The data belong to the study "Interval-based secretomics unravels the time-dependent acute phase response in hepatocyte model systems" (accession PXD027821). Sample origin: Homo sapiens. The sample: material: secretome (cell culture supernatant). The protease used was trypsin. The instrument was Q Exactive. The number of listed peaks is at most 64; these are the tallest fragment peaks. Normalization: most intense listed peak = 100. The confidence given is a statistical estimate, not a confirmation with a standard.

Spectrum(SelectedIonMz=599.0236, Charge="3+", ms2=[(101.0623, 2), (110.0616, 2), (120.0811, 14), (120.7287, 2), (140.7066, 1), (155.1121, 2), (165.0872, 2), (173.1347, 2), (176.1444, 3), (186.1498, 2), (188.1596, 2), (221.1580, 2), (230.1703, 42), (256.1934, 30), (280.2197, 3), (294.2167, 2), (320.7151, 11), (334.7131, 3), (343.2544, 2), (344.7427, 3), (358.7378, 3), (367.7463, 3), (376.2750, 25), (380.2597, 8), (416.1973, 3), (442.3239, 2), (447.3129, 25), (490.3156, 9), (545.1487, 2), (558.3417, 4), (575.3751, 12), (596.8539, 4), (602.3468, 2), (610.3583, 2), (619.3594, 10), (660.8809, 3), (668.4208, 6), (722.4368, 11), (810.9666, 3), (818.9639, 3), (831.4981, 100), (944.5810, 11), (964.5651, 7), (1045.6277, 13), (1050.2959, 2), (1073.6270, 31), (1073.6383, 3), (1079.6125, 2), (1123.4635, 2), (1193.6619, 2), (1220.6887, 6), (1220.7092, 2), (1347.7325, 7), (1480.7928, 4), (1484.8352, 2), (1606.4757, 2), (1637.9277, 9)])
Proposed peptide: [TMT6plex]-K[TMT6plex]EDLEFQAK[TMT6plex] (confident)
Modified residues: a TMT 6/10/11-plex tag on the N-terminus, a TMT 6/10/11-plex tag on K1 and a TMT 6/10/11-plex tag on K9 | Molecular formula: C73[13C]12H138N15[15N]3O23 | Bond coverage: 8 of 8 | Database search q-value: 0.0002 | Source protein: DNA repair protein complementing XP-C cells (XPC, Q01831) | Protein positions: 620-628 | Species: Homo sapiens | Residues the ladder does not order: none
Explained peaks: 120.0811 immonium F; 230.1703 intact tag; 294.2167 b_1²⁺; 358.7378 b_2²⁺; 376.2750 y_1; 447.3129 y_2; 558.3417 y_3-NH3; 575.3751 y_3; 722.4368 y_4; 831.4981 b_3; 944.5810 b_4; 964.5651 y_6; 1045.6277 a_5; 1073.6270 b_5; 1220.6887 b_6